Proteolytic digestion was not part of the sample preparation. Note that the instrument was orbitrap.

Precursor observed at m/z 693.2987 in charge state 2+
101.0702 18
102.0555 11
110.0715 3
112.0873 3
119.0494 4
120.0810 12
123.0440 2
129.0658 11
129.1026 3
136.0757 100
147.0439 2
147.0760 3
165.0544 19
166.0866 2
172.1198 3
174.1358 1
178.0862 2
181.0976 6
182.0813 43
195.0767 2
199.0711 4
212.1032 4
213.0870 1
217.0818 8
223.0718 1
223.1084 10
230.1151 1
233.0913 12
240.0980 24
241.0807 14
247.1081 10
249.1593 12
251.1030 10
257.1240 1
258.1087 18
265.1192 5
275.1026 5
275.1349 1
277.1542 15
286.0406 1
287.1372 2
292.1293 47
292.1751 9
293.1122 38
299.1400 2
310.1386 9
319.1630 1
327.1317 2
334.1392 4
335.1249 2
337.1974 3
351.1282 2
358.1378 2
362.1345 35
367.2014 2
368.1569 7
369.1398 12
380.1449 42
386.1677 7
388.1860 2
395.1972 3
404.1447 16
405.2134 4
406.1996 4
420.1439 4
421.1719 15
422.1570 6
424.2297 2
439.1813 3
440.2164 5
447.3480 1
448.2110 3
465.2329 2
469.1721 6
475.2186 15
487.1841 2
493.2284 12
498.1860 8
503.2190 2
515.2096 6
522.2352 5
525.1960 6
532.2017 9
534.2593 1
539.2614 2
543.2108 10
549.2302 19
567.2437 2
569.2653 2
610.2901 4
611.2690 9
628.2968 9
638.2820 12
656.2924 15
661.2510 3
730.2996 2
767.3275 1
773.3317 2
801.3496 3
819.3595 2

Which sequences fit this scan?
YSEYLYQEQY
How sure: almost certain, 99%

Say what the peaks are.
182.0813: y1 | 310.1386: y2 | 439.1813: y3 | 567.2437: y4 | 730.2996: y5 | 251.1030: b2 | 380.1449: b3 | 543.2108: b4 | 656.2924: b5 | 819.3595: b6 | 292.1293: y2-H2O | 293.1122: y2-NH3 | 421.1719: y3-H2O | 422.1570: y3-NH3 | 549.2302: y4-H2O | 233.0913: b2-H2O | 362.1345: b3-H2O | 525.1960: b4-H2O | 638.2820: b5-H2O | 801.3496: b6-H2O | 223.1084: a2 | 515.2096: a4 | 628.2968: a5 | 199.0711: internal-SE-H2O | 217.0818: internal-SE | 230.1151: internal-QE-CO | 240.0980: internal-QE-H2O | 249.1593: internal-YL-CO | 258.1087: internal-QE | 277.1542: internal-YL | 368.1569: internal-QEQ-H2O | 386.1677: internal-QEQ | 388.1860: internal-EYL-H2O | 405.2134: internal-LYQ | 406.1996: internal-EYL | 440.2164: internal-YLY | 493.2284: internal-SEYL | 534.2593: internal-LYQE | 101.0702: immonium Q | 102.0555: immonium E | 136.0757: immonium Y

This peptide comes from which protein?
Cell growth regulator with RING finger domain protein 1 (CGRRF1, Q99675), residues 131 to 140.

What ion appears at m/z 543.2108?
Ion b4 is the peak at m/z 543.2108: the first 4 residues (YSEY), charge 1+.

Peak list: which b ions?
b2, b3, b4, b5 and b6.

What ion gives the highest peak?
The ion immonium Y accounts for m/z 136.0757: the immonium ion of tyrosine.